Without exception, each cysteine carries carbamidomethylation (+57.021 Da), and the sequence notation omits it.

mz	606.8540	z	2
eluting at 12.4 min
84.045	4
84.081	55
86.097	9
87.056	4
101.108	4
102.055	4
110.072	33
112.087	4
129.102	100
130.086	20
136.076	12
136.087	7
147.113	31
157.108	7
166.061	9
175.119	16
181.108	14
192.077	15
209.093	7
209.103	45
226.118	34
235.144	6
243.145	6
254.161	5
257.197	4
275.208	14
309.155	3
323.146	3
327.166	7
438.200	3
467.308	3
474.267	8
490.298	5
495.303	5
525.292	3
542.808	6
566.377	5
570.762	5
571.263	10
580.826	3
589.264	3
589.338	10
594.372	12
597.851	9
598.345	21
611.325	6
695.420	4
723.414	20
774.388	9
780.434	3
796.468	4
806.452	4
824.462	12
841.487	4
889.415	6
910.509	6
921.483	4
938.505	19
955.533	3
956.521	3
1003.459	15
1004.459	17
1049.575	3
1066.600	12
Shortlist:
1. RPQLVETNKK - 0.90
PTMs: none; Molecular formula: C52H93N17O16; Calculated monoisotopic mass: 1211.6986 Da; Mass error: -4.3 ppm; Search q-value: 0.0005; From protein: Ketoisovalerate oxidoreductase subunit VorA (VOR) (2-oxoisovalerate oxidoreductase alpha chain) (2-oxoisovalerateferredoxin reductase subunit alpha) (COPRO5265_0787, B5Y8N7); Protein positions: 160-169; Species: Coprothermobacter proteolyticus; Precursor neutral mass: 1211.693 Da
What each peak is:
y1-H2O 129.10
imm(K-NH3) 84.08
y1 147.11
precursor-NH3^2+ 598.35
y1-NH3 130.09
b6 723.41
b8 938.51
y2 275.21
b9 1066.60
b7 824.46
b5 594.37
imm(L/I) 86.10
precursor-H2O^2+ 597.85
a8 910.51
b4 495.30
a5 566.38
y4 490.30
b2 254.16
imm(E) 102.06
imm(N) 87.06
y2-H2O 257.20
imm(K) 101.11
imm(R-NH3) 112.09
b7-H2O 806.45
a6 695.42
a7 796.47
b8-NH3 921.48
imm(E-H2O) 84.05
b9-NH3 1049.58
a4 467.31
b9-NH3^2+ 525.29

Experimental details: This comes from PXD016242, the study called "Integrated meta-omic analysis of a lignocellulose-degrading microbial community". A cellulose-degrading, methane-producing microbial consortium (SEM1b) enriched from a biogas reactor was grown on spruce cellulose and sampled over its life cycle at eight time points in triplicate flasks. Metaproteomics, with metatranscriptomics and metabolomics, was used to estimate absolute protein and RNA levels and protein-to-RNA ratios per population over time. Experimental condition: organism: SEM1b microbial consortium (Ruminiclostridium thermocellum, Coprothermobacter proteolyticus, Methanothermobacter thermautotrophicus and others); material: cells from culture; medium: spruce cellulose medium; time: 13 h. Protein cleavage by trypsin. Recorded with HCD fragmentation (instrument: Q Exactive).